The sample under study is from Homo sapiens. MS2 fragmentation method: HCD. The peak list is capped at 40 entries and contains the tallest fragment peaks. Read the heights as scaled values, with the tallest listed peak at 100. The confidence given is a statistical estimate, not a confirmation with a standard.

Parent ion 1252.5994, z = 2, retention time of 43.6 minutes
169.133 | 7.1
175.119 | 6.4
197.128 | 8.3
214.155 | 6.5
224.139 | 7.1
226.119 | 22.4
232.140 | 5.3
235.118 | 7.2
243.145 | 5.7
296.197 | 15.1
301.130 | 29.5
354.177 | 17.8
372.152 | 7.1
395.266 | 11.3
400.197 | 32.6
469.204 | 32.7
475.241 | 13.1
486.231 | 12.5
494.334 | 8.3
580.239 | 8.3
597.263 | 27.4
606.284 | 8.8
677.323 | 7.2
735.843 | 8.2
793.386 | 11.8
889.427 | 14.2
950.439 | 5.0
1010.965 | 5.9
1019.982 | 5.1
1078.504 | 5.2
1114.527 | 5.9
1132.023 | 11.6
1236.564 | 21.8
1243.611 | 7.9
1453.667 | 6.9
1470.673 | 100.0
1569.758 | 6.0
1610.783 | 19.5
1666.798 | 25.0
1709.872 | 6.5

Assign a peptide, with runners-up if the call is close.
QLPQQDQPVPHGTQC[Carbamidomethyl]LAMGWGR
Probability correct: 99%
Also possible: none

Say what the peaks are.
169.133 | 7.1 PV-CO internal
175.119 | 6.4 y1+
197.128 | 8.3 PV internal
214.155 | 6.5 a2+
224.139 | 7.1 b2-H2O+
226.119 | 22.4 PQ internal
232.140 | 5.3 y2+
235.118 | 7.2 PH internal
243.145 | 5.7 ?
296.197 | 15.1 ?
301.130 | 29.5 GWG internal
354.177 | 17.8 PQQ internal
372.152 | 7.1 QQD internal
395.266 | 11.3 ?
400.197 | 32.6 ?
469.204 | 32.7 PQQD internal
475.241 | 13.1 y4+
486.231 | 12.5 ?
494.334 | 8.3 ?
580.239 | 8.3 ?
597.263 | 27.4 PQQDQ internal
606.284 | 8.8 y5+
677.323 | 7.2 y6+
735.843 | 8.2 y13++
793.386 | 11.8 ?
889.427 | 14.2 y16-NH3++
950.439 | 5.0 y8+
1010.965 | 5.9 y18-NH3++
1019.982 | 5.1 ?
1078.504 | 5.2 y9+
1114.527 | 5.9 ?
1132.023 | 11.6 y20++
1236.564 | 21.8 y11+
1243.611 | 7.9 precursor-H2O++
1453.667 | 6.9 y13-NH3+
1470.673 | 100.0 y13+
1569.758 | 6.0 y14+
1610.783 | 19.5 ?
1666.798 | 25.0 y15+
1709.872 | 6.5 ?

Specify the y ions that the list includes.
y1, y2, y4, y5, y6, y8, y9, y11, y13, y14, y15 and y20.

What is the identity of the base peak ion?
That peak, m/z 1470.673, is y13+: the last 13 residues (PHGTQCLAMGWGR), charge 1+.

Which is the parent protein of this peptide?
Myeloblastin (PRTN3, P24158), residues 138 to 159.